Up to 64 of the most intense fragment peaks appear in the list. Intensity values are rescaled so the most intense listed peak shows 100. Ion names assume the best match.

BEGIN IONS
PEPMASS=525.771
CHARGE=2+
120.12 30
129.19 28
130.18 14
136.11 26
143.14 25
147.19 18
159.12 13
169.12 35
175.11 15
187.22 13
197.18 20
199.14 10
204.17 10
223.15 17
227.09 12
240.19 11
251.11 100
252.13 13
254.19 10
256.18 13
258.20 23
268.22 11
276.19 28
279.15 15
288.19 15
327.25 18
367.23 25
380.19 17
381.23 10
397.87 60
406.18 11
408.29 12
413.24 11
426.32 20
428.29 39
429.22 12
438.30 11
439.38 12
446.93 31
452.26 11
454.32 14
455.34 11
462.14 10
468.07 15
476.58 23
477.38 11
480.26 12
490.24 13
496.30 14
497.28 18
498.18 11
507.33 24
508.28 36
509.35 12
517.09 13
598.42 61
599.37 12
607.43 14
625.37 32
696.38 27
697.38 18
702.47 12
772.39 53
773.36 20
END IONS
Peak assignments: 598.42 y6-H3PO4 | 397.87 y8-H3PO4²⁺ | 428.29 y4-H3PO4 | 625.37 y5 | 446.93 y8²⁺ | 696.38 y6 | 507.33 b6-H2O | 426.32 b5 | 327.25 a4 | 288.19 y2 | 175.11 y1 | 256.18 b3 | 159.12 b2 | 517.09 parent-H2O²⁺ | 408.29 b5-H2O | 599.37 y6-H3PO4 iso1 | 429.22 y4-H3PO4 iso1
Suggested sequence: TGPVAVAS(ph)LR
Confidence: near certain, 99%
Could also be: none close
Calculated monoisotopic mass: 1049.5271 Da | Intensity explained: 32% | Bond coverage: 6 of 9 | From protein: UPF0606 protein KIAA1549L (KIAA1549L, Q6ZVL6) | Residues: 1646-1655 | Organism: Homo sapiens

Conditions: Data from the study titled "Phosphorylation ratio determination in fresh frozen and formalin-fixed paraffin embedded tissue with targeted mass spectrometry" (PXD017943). The sample derives from Homo sapiens. Conditions of this sample: material: fresh frozen brain tissue; clinical group: normal brain. MS/MS acquired on Orbitrap Fusion Lumos. Expect fragment mass errors of up to 0.5 m/z.